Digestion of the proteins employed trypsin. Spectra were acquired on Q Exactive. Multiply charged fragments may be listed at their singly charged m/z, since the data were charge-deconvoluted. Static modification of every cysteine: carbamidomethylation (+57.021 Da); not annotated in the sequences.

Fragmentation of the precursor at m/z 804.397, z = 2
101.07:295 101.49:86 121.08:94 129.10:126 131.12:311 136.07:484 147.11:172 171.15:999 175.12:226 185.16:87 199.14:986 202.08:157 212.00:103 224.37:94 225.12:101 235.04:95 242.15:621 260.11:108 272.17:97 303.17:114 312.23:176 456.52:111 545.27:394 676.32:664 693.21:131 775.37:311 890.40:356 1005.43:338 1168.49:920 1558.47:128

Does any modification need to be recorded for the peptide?
Modifications to report: none.

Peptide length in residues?
Peptide length = 13 residues.

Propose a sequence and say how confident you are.
#1 VVLQYDDVMNQQR, 0.99

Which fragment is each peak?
{"101.07": "Q immonium", "136.07": "Y immonium", "171.15": "a2", "175.12": "y1", "199.14": "b2", "242.15": "int. LQ", "303.17": "y2", "312.23": "b3", "545.27": "y4", "676.32": "y5", "775.37": "y6", "890.40": "y7", "1005.43": "y8", "1168.49": "y9"}

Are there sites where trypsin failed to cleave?
Zero.